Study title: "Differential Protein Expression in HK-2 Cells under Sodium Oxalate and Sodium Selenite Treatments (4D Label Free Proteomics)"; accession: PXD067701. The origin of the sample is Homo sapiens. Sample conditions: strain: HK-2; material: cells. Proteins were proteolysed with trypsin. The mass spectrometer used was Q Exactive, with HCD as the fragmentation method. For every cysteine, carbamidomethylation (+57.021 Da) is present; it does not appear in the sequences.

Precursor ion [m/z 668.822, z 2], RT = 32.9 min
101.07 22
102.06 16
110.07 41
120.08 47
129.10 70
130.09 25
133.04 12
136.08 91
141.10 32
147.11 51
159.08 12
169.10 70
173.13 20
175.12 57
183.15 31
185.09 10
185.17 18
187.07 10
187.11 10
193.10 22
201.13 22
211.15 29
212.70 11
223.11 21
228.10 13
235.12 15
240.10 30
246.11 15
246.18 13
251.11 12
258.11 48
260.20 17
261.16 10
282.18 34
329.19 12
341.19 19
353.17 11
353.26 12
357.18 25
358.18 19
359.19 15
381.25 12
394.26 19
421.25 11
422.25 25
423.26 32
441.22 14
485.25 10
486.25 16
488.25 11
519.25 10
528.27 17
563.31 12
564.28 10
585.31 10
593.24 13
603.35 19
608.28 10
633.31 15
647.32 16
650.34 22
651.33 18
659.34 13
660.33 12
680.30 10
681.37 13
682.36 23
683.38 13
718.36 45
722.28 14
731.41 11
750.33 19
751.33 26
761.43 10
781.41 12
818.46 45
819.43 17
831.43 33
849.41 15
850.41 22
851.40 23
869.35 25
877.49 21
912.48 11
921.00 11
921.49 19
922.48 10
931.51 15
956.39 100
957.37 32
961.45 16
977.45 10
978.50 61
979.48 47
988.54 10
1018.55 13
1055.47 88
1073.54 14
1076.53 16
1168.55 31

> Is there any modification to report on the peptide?
None to report.

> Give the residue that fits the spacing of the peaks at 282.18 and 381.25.
The spacing comes out at 99.07. That corresponds to valine (V), residue mass 99.07.

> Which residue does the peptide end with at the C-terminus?
That is arginine (R).

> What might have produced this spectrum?
APIVSFEECER [99%]

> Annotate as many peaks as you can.
  175.12 y1 +R
  593.24 y4 +ECE
  722.28 y5 +E
  869.35 y6 +F
  956.39 y7 +S
  1055.47 y8 +V
  1168.55 y9 +I
  633.31 y10(2+) +P
  169.10 b2 +AP
  282.18 b3 +I
  381.25 b4 +V
  141.10 a2
  353.26 a4
  102.06 imm. E
  120.08 imm. F
  133.04 imm. C(cam)

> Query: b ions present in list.
b2, b3 and b4.

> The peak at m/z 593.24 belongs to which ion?
The annotation at m/z 593.24 is y4, which stands for the last 4 residues (ECER), charge 1+.